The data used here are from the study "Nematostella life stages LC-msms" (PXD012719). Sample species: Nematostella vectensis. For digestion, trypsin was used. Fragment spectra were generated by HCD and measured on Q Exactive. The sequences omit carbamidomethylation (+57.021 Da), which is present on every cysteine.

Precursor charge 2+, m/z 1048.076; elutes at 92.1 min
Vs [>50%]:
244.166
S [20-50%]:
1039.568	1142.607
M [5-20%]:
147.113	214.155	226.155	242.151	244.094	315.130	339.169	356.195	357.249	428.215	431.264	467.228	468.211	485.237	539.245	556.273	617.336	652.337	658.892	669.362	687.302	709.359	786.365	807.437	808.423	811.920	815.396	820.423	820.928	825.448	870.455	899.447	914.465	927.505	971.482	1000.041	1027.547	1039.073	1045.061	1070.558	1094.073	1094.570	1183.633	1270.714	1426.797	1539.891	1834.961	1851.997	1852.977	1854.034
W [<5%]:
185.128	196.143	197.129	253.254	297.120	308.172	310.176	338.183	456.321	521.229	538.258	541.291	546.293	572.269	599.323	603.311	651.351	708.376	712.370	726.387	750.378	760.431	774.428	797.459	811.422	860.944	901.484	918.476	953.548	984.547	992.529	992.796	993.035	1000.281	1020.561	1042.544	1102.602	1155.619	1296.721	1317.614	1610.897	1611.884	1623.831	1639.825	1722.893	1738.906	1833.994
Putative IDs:
1. QINEAIGVKPPFETDVIPK | near certain
Mods: none; Calculated monoisotopic mass: 2094.1361 Da; Cleavages seen: 13 of 18; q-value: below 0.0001
Explained peaks: y2 244.166, y10 1142.607, p-NH3^2+ 1039.568, b5 556.273, y2-H2O 226.155, b17 1851.997, y13 1426.797, b5-NH3 539.245, y9-H2O 1027.547, y11 1270.714, internal NEA 315.130, y3 357.249, b17-NH3 1834.961, y1 147.113, b8 825.448, b6 669.362, a2 214.155, b6-NH3 652.337, b4-NH3 468.211, b7-NH3 709.359, b2 242.151, b8-NH3 808.423, y14 1539.891, b15^2+ isotope 820.928, internal PPFETD 687.302, b8-H2O 807.437, internal INEA 428.215, b15^2+ 820.423, p-H2O^2+ 1039.073, b4 485.237, b15-NH3^2+ 811.920, internal NE 244.094, y17^2+ 927.505, b3 356.195, y17 1854.034, b3-NH3 339.169, b4-H2O 467.228, b5-H2O 538.258, b16 1738.906, b15-H2O^2+ 811.422, y4 456.321, b13^2+ 712.370, b15 1639.825, b7 726.387, b17-H2O 1833.994, b3-H2O 338.183, y15 1610.897, b16-H2O^2+ 860.944, internal NEA-H2O 297.120, b9 953.548, y15-NH3^2+ 797.459, internal AI 185.128, b6-H2O 651.351, b7-H2O 708.376